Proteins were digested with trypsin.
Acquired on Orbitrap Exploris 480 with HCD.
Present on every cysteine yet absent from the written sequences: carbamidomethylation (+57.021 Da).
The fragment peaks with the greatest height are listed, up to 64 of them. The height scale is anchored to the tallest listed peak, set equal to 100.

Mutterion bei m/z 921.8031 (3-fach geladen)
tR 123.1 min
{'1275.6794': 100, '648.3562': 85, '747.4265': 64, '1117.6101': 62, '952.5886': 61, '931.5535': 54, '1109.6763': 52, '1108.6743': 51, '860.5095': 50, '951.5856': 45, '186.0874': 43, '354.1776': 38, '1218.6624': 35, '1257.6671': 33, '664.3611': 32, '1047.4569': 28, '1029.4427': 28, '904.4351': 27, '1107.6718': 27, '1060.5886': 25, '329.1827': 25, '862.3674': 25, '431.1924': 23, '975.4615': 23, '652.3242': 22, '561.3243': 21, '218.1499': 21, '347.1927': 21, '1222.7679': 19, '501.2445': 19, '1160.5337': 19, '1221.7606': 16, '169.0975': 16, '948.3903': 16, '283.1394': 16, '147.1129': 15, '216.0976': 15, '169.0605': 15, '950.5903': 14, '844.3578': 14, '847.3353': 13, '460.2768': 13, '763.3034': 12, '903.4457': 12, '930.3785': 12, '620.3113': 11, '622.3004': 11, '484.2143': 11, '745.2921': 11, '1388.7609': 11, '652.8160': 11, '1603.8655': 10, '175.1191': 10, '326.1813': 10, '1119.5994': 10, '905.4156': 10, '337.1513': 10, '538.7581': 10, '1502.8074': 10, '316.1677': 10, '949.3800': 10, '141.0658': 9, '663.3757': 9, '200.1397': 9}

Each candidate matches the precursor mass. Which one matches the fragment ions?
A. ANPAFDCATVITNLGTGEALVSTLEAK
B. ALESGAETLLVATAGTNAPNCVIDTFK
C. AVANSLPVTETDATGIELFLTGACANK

ANPAFDCATVITNLGTGEALVSTLEAK, listed as A. Matches (b and y ions) = 24 for A, 1 for B and 1 for C.

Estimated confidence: 0.99
Fragment ions:
1275.6794: y13
648.3562: y6
747.4265: y7
1117.6101: y11
931.5535: y9
860.5095: y8
186.0874: b2
354.1776: b4
1218.6624: y12
1257.6671: y13-18
1047.4569: b10
1029.4427: b10-18
1060.5886: y10
329.1827: y3-18
431.1924: internal PAFD
561.3243: y5
218.1499: y2
347.1927: y3
501.2445: b5
1160.5337: b11
169.0975: internal PA
948.3903: b9
283.1394: b3
147.1129: y1
216.0976: internal TN
169.0605: b2-17
847.3353: b8
460.2768: y4
930.3785: b9-18
484.2143: b5-17
1388.7609: y14
1603.8655: y16
326.1813: a4
337.1513: b4-17
1502.8074: y15
316.1677: y6-17(2+)
200.1397: y2-18